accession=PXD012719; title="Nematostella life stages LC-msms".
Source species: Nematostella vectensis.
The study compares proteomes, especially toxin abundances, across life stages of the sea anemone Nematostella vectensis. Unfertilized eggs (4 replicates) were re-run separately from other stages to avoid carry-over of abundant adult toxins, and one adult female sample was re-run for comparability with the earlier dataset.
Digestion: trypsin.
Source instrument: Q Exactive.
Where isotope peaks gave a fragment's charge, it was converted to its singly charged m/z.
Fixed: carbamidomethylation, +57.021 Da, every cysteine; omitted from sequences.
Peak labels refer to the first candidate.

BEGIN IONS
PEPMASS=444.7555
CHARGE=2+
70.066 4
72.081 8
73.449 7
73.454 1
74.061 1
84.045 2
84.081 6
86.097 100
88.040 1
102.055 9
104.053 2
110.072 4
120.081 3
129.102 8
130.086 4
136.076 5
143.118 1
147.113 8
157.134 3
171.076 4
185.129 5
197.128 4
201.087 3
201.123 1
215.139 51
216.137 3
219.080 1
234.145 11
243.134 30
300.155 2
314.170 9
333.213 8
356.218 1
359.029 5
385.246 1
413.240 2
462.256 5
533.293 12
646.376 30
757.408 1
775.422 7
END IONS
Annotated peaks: 147.113 [y1 +K]; 234.145 [y2 +S]; 333.213 [y3 +V]; 462.256 [y4 +E]; 533.293 [y5 +A]; 646.376 [y6 +L]; 775.422 [y7 +E]; 243.134 [b2 +LE]; 356.218 [b3 +L]; 129.102 [y1-H2O]; 130.086 [y1-NH3]; 216.137 [y2-H2O]; 757.408 [y7-H2O]; 215.139 [a2]; 157.134 [int(LA-CO)]; 185.129 [int(LA)]; 201.087 [int(AE)]; 300.155 [int(AEV)]; 314.170 [int(ELA)]; 413.240 [int(LAEV)]; 72.081 [imm V]; 84.045 [imm E-H2O]; 84.081 [imm K-NH3]; 86.097 [imm L/I]; 102.055 [imm E]
Peptide call: LELAEVSK
Estimated confidence: near certain
Molecular formula: C39H69N9O14
Share of listed intensity explained: 88%
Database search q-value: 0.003
From protein: Spectrin beta chain (NEMVEDRAFT_v1g165235, A7S1C0)
Residues: 1343-1350
Taxon: Nematostella vectensis